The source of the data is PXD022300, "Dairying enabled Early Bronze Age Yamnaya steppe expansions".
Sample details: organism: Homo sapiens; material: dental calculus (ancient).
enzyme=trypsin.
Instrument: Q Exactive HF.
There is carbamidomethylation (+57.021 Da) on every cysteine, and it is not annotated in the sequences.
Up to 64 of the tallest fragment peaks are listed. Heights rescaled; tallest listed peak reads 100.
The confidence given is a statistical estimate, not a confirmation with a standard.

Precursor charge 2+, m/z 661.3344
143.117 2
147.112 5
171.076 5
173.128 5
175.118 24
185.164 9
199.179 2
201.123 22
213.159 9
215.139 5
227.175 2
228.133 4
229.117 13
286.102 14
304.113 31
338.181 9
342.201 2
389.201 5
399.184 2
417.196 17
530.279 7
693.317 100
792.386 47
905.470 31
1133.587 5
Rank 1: STDLLVPEEYR
How sure: 99%
Modified residues: none; Residues the ladder does not order: S1-T2, P7-E9
Explained peaks: 171.076 b2-H2O, 175.118 y1, 185.164 internal LV-CO, 199.179 internal LL-CO, 201.123 internal DL-CO, 213.159 internal LV, 227.175 internal LL, 229.117 internal DL, 286.102 b3-H2O, 304.113 b3, 338.181 y2, 342.201 internal DLL, 389.201 a4, 399.184 b4-H2O, 417.196 b4, 530.279 b5, 693.317 y5, 792.386 y6, 905.470 y7, 1133.587 y9